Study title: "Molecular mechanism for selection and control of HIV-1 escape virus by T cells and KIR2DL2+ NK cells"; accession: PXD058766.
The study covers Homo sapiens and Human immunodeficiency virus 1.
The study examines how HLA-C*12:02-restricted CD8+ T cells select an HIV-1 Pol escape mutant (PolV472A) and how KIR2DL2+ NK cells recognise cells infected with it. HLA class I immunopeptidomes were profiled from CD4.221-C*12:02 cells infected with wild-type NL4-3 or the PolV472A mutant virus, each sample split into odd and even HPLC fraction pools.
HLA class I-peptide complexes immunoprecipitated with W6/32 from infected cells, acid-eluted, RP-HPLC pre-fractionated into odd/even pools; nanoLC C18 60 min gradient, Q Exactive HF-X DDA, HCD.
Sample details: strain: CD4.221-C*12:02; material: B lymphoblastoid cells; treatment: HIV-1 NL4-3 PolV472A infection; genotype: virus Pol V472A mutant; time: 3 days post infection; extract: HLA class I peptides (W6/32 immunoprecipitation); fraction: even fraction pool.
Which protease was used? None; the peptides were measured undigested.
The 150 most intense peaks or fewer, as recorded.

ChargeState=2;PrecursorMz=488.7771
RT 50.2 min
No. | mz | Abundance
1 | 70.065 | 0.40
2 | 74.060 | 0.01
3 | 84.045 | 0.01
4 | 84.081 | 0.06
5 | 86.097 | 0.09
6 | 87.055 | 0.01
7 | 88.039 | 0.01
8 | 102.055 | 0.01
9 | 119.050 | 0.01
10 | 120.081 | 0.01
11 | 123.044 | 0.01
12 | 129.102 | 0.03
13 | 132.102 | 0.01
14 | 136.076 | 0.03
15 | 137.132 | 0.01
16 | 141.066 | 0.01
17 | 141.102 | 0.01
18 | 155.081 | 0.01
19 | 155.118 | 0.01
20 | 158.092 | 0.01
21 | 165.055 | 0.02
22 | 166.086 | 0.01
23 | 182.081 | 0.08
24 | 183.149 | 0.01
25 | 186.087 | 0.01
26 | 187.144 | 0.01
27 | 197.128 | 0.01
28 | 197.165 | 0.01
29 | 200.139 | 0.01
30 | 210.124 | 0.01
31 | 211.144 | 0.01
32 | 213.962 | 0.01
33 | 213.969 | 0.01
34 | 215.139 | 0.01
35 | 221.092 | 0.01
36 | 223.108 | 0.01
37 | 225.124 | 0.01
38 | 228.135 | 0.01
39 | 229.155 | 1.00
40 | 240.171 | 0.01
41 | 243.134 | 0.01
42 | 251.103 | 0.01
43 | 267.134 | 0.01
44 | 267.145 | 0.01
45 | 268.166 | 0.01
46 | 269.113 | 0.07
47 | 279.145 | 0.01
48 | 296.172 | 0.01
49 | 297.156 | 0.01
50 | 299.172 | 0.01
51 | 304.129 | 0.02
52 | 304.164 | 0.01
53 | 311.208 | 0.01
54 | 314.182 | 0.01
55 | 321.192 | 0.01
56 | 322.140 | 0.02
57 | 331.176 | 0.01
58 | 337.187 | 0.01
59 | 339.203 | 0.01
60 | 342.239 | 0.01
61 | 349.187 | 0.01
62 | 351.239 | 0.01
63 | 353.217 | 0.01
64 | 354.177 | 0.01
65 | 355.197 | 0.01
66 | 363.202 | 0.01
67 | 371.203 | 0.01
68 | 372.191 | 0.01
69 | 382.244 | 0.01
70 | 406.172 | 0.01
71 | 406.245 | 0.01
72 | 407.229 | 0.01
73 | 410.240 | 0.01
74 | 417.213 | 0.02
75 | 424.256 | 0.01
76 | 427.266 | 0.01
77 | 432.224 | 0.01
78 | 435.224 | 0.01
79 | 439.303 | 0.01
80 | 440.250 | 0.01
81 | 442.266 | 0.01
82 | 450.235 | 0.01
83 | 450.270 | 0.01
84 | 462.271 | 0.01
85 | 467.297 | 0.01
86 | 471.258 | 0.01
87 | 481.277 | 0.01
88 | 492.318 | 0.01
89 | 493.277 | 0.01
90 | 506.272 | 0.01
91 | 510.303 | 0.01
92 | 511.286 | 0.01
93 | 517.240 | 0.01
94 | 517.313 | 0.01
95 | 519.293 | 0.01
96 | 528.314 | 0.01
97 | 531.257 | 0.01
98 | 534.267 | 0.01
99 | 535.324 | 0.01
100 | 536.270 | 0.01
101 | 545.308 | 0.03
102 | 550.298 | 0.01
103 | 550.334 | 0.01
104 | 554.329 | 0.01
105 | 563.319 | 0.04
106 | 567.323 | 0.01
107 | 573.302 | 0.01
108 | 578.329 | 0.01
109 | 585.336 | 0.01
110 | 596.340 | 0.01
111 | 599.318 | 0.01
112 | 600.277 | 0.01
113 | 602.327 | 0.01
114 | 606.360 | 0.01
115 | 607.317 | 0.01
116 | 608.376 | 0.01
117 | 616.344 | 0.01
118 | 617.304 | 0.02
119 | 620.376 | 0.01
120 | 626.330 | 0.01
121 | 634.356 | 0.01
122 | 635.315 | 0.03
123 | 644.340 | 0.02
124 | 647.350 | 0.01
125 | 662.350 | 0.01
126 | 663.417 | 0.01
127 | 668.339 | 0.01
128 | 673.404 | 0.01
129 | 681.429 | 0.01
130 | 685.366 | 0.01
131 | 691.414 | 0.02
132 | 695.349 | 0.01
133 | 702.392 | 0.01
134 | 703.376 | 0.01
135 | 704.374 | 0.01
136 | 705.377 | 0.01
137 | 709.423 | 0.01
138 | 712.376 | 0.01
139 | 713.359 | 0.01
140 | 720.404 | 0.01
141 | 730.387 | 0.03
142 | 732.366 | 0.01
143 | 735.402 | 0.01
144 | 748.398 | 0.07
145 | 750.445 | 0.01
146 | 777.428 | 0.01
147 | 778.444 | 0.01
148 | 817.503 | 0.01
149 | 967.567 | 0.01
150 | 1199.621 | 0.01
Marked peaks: 132.102 -> y1 +L | 229.155 -> y2 +P | 342.239 -> y3 +I | 606.360 -> y5 +YT | 186.087 -> b2 +NA | 314.182 -> b3 +K | 371.203 -> b4 +G | 534.267 -> b5 +Y | 635.315 -> b6 +T | 748.398 -> b7 +I | 211.144 -> y2-H2O | 296.172 -> b3-H2O | 297.156 -> b3-NH3 | 354.177 -> b4-NH3 | 517.240 -> b5-NH3 | 617.304 -> b6-H2O | 730.387 -> b7-H2O | 87.055 -> a1 | 158.092 -> a2 | 506.272 -> a5 | 607.317 -> a6 | 720.404 -> a7 | 187.144 -> int. TI-CO | 197.128 -> int. TI-H2O | 200.139 -> int. AK | 215.139 -> int. TI | 221.092 -> int. GY | 304.129 -> int. GYT-H2O | 322.140 -> int. GYT | 349.187 -> int. KGY | 435.224 -> int. GYTI | 450.235 -> int. KGYT | 70.065 -> imm. P | 74.060 -> imm. T | 84.081 -> imm. K-NH3 | 86.097 -> imm. L/I | 136.076 -> imm. Y
Best match: NAKGYTIPL
Confidence: probable
Could also be: none
Chemical formula: C45H73N11O13
Monoisotopic mass: 975.5389 Da
Matched intensity: 72%
Bond coverage: 7 of 8
From protein: SNW domain-containing protein 1 (SNW1, Q13573)
Location: 256-264
Organism: Homo sapiens